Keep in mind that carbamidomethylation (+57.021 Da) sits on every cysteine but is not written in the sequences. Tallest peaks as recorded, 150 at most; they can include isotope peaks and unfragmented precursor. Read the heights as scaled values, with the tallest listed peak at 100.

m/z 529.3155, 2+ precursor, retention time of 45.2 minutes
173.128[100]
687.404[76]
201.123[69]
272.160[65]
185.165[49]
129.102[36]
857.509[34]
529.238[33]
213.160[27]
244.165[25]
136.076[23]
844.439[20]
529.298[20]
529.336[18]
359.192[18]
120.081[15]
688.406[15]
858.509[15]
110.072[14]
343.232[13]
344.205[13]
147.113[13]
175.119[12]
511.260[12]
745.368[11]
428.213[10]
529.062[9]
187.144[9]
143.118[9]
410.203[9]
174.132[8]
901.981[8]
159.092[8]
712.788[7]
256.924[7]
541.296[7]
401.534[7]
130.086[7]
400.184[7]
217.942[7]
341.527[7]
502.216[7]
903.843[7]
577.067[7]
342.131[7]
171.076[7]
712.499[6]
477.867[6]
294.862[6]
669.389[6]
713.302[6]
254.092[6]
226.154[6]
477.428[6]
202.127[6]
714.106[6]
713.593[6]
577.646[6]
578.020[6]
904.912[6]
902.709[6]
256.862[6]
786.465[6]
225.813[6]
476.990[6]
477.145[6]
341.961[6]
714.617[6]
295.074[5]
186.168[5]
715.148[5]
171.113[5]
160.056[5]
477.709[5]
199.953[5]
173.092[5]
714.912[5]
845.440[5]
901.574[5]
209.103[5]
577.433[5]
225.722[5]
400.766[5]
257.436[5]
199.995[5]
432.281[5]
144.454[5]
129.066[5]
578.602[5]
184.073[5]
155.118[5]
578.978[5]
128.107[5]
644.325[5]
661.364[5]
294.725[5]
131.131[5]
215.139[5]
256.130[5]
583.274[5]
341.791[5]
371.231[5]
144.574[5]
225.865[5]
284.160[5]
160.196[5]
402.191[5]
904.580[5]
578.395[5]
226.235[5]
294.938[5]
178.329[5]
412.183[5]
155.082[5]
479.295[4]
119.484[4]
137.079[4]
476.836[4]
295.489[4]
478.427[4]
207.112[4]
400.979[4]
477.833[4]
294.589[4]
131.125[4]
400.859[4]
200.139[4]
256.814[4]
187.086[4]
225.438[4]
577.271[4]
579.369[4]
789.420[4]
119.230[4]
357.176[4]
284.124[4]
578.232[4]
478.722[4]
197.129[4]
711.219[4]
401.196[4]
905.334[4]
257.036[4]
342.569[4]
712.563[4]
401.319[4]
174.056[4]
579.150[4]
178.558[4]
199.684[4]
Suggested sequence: TVAVPSATAIK
ID confidence: high, 98%
Other possibilities: nothing close
Modified residues: none; Molecular formula: C47H84N12O15; Calculated mass: 1056.6179 Da; Matched intensity: 39%; Backbone bonds with an ion: 5 of 10; From protein: Ubiquitin-protein ligase (A0A0F7SQD9); Position in protein: 4-14; Species: Phaffia rhodozyma; Precursor neutral mass: 1056.616 Da; Order not shown by the fragments: T1-V2, P5-A7, T8-I10
Peak assignments: 129.102 y1-H2O; 130.086 y1-NH3; 147.113 y1; 173.128 a2; 174.132 a2 13C; 201.123 b2; 202.127 b2 13C; 244.165 a3; 256.130 internal-PSA; 272.160 b3; 284.160 internal-VPS; 343.232 a4; 344.205 y7²⁺; 357.176 internal-PSAT; 371.231 b4; 428.213 internal-PSATA; 432.281 y4; 541.296 internal-PSATAI; 669.389 y7-H2O; 687.404 y7; 688.406 y7 13C; 786.465 y8; 857.509 y9; 858.509 y9 13C

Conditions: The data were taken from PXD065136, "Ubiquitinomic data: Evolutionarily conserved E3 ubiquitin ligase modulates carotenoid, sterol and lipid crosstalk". The sample is from Phaffia rhodozyma. Protease: trypsin. Run on Q Exactive HF-X, fragmented with HCD.